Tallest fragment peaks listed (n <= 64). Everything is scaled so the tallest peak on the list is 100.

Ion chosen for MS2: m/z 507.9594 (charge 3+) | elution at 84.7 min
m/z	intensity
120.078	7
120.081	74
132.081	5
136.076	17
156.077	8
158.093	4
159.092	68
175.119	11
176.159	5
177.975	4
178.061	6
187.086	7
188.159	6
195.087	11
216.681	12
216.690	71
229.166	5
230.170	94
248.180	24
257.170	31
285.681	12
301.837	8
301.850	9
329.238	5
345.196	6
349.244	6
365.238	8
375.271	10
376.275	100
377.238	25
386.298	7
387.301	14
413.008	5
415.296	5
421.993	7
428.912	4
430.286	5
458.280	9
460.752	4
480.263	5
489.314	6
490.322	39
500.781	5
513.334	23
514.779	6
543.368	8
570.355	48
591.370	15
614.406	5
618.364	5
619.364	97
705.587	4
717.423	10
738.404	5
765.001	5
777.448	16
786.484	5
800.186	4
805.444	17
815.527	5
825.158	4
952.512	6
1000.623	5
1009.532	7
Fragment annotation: {"376.275": "y1 +K(tmt)", "513.334": "y2 +H", "257.170": "y2(2+)", "570.355": "y3 +G", "285.681": "y3(2+)", "717.423": "y4 +F", "301.837": "y5(3+) +W", "377.238": "b1 +(tmt)-F", "490.322": "b2 +L", "619.364": "b3 +E", "805.444": "b4 +W", "952.512": "b5 +F", "1009.532": "b6 +G", "349.244": "a1", "591.370": "a3", "777.448": "a4", "195.087": "int(GH)", "120.081": "immonium F", "159.092": "immonium W", "230.170": "tag ion"}
First choice: (tmt)-FLEWFGHK(tmt) (0.99)
Modifications: a TMT 6/10/11-plex tag on the N-terminus and a TMT 6/10/11-plex tag on K8 | Molecular formula: C70[13C]8H110N14[15N]2O15 | Theoretical neutral mass: 1520.8546 Da | Share of listed intensity explained: 66% | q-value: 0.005 | Source protein: Metalloprotease (A0A0E3IRT4) | Precursor neutral mass: 1520.856 Da | Residues the ladder does not order: none

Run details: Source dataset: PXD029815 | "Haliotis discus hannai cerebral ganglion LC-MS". The sample was prepared from Haliotis discus hannai. Protease for the digest: trypsin. Mass spectrometer: LTQ FT. Fragmentation method: HCD.